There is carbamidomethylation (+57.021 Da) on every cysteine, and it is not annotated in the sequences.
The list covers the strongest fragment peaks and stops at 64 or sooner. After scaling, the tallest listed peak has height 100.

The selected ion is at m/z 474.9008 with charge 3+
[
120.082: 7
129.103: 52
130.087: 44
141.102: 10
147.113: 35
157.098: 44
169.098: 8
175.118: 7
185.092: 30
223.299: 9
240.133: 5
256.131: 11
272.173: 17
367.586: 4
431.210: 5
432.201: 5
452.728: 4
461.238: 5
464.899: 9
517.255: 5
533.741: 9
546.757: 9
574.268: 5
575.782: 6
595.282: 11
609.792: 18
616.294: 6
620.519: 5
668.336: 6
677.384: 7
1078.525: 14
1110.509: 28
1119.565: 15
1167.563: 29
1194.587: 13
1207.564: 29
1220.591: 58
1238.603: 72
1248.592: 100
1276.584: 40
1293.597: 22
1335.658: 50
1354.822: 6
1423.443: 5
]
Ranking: not identified
Precursor neutral mass: 1421.681 Da

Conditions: Sample from Verticillium dahliae JR2. Sample conditions: strain: JR2; material: mycelium; medium: potato dextrose medium; time: 72 h growth; extract: GFP-Trap affinity pull-down. The sample was digested using trypsin. Instrument: Q Exactive HF. The peak lists were processed by MaxQuant, which moves fragments of known charge to their 1+ m/z.